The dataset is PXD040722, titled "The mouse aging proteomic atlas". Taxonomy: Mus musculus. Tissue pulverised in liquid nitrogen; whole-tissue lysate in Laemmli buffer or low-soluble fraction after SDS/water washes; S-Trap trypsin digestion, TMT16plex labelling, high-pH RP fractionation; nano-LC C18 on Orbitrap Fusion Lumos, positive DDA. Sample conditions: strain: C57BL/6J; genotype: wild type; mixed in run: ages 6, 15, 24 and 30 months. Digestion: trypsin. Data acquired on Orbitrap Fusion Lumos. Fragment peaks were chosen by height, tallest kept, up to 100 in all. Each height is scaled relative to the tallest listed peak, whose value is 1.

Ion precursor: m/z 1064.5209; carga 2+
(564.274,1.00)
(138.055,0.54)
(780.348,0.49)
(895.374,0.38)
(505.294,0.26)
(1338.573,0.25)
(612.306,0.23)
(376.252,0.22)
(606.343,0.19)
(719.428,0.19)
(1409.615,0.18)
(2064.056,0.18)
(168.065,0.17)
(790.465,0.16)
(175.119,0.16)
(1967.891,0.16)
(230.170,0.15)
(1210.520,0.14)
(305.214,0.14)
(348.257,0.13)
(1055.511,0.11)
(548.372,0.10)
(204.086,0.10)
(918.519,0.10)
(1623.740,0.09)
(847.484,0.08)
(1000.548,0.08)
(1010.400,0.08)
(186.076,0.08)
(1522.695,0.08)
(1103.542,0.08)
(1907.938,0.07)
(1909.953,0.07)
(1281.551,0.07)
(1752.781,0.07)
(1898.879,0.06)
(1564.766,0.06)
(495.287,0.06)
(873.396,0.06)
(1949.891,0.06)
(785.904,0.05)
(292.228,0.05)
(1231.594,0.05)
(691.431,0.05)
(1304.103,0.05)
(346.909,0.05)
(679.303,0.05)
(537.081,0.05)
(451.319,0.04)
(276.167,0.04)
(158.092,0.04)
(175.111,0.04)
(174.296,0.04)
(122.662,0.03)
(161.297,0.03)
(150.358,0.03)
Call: (tmtpro)-AETLAGATVDDTDGSSGTR (99%)
Theoretical neutral mass: 2127.0252 Da | Mass error: +0.9 ppm | Explained intensity: 63% | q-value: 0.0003 | Protein match: FH1/FH2 domain-containing protein 1 (Fhod1, Q6P9Q4) | Stretches of unproven order: T8-V9, G14-G17
Labelled peaks:
158.092  y1-NH3
175.119  y1
276.167  y2
305.214  whole tag
348.257  a1
376.252  b1
505.294  b2
564.274  y6
606.343  b3
679.303  y7
691.431  a4
719.428  b4
780.348  y8
790.465  b5
847.484  b6
895.374  y9
918.519  b7
1010.400  y10
1055.511  parent-H2O++
1210.520  y12
1281.551  y13
1338.573  y14
1409.615  y15
1522.695  y16
1564.766  b13
1623.740  y17
1752.781  y18